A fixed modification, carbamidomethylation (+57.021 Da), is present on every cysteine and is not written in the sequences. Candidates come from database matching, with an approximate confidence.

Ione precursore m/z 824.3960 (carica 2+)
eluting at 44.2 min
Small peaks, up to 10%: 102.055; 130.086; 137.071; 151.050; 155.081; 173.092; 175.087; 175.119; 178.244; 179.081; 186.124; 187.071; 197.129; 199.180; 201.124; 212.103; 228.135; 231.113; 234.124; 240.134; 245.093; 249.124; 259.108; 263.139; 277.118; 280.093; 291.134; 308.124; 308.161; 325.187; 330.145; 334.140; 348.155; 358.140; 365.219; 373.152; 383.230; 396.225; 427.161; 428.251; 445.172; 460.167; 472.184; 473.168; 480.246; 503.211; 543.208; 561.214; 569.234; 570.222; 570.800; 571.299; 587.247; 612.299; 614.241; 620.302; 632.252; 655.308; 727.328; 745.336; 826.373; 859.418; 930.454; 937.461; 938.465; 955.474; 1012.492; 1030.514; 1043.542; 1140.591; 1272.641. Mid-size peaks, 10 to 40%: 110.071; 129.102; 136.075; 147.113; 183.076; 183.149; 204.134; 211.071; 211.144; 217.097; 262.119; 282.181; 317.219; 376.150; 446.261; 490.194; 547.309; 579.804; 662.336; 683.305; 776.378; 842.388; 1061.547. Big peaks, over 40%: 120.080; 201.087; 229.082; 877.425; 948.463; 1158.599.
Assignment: (+42.01)-GEFNPLATNDTELGK
Probability correct: 30%
Also possible: nothing close
Interpreted peaks: 102.055 immonium E, 120.080 immonium F, 129.102 y1-18, 130.086 y1-17, 147.113 y1, 155.081 internal AT-18, 173.092 internal AT, 183.149 internal PL-28, 186.124 y2-18, 201.087 a2, 204.134 y2, 211.071 b2-18, 211.144 internal PL, 212.103 internal NP, 229.082 b2, 234.124 internal FN-28, 249.124 internal EF-28, 259.108 internal EF-18, 262.119 internal FN, 277.118 internal EF, 282.181 internal PLA, 317.219 y3, 325.187 internal NPL, 348.155 a3, 358.140 b3-18, 376.150 b3, 383.230 internal PLAT, 396.225 internal NPLA, 428.251 y4-18, 446.261 y4, 460.167 internal NDTE, 472.184 b4-18, 473.168 b4-17, 490.194 b4, 547.309 y5, 569.234 b5-18, 570.222 b5-17, 570.800 y11-18(2+), 571.299 y11-18(2+) 13C, 579.804 y11(2+), 587.247 b5, 612.299 internal PLATND, 662.336 y6, 683.305 b6-17, 776.378 y7, 859.418 y8-18, 877.425 y8, 930.454 y9-18, 948.463 y9, 1043.542 y10-18, 1061.547 y10, 1140.591 y11-18, 1158.599 y11, 1272.641 y12

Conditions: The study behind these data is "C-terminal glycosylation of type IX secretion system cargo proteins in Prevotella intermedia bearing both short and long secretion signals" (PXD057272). The sample derives from Prevotella intermedia ATCC 25611 = DSM 20706. Experimental condition: strain: ATCC 25611; medium: brain-heart infusion and tryptic soy broth with hemin, vitamin K and cysteine; time: 24 h growth. Digested with trypsin. MS instrument: Orbitrap Fusion Lumos.